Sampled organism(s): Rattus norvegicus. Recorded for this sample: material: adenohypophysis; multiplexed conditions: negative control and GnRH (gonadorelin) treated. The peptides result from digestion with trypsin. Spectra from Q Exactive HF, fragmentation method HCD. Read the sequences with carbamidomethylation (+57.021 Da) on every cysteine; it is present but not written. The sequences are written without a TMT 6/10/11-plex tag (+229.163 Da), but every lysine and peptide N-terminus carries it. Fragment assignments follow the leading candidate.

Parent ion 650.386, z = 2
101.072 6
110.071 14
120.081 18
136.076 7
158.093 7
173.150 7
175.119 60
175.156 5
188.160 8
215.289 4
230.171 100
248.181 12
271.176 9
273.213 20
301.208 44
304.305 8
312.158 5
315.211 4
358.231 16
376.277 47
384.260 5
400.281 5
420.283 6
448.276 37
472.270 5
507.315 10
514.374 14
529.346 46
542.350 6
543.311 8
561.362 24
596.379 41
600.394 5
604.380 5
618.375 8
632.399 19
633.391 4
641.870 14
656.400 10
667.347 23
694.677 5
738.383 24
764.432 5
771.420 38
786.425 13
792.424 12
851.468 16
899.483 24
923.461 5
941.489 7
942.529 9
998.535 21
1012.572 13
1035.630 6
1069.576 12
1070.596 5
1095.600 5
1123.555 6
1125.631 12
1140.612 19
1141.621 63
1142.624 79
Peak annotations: y1 at 175.119, y4 at 529.346, y8 at 942.529, b1 at 358.231, b2 at 472.270, b3 at 543.311, b4 at 656.400, b5 at 771.420, b6 at 899.483, b7 at 1012.572, b8 at 1125.631, y1-NH3 at 158.093, y2-NH3 at 271.176, y3-NH3 at 384.260, p-NH3^2 at 641.870, imm(Q) at 101.072, whole tag at 230.171
Peptide matches:
- QNALDQLLR: very strong
Mods: only the fixed ones
Chemical formula: C53[13C]4H99N16[15N]O17
Bonds covered: 8 of 8
From protein: RBR-type E3 ubiquitin transferase (Rnf31, E9PU29)
Protein's organism: Rattus norvegicus
Observed mass: 1298.757 Da